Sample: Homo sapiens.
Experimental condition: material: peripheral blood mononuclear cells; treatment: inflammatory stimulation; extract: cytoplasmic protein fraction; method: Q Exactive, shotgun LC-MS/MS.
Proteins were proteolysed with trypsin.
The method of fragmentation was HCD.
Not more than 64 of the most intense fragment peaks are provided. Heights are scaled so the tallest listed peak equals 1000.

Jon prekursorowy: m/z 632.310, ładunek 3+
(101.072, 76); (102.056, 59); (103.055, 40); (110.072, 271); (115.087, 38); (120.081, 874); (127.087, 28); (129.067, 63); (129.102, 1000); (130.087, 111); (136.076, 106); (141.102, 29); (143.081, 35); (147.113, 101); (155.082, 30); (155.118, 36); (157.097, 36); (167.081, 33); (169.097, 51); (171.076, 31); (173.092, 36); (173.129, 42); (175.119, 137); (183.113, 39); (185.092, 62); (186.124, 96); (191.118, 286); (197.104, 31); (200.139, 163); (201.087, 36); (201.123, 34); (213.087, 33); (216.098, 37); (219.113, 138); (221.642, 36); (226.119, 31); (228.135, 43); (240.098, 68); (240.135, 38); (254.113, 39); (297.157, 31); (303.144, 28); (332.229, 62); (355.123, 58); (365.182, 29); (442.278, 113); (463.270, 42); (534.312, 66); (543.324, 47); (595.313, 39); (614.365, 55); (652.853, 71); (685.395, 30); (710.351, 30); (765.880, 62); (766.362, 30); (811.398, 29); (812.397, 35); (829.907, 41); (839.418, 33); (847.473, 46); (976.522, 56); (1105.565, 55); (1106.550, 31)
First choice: FAEQDAKEEANKAMGKK
ID confidence: 0.90
Modifications: none
Matched intensity: 56%
Cleavages seen: 9 of 16
Protein: Peptidyl-prolyl cis-trans isomerase FKBP5 (FKBP5, Q13451)
What each peak is:
- imm(Q), 101.072
- imm(E), 102.056
- imm(F), 120.081
- y(1)-H2O, 129.102
- y(1)-NH3, 130.087
- y(1), 147.113
- a(2), 191.118
- b(2), 219.113
- y(3), 332.229
- y(4), 463.270
- y(5), 534.312
- y(12)^2, 652.853
- y(14)-NH3^2, 765.880
- y(15)-H2O^2, 829.907
- y(8), 847.473
- y(9), 976.522
- y(10), 1105.565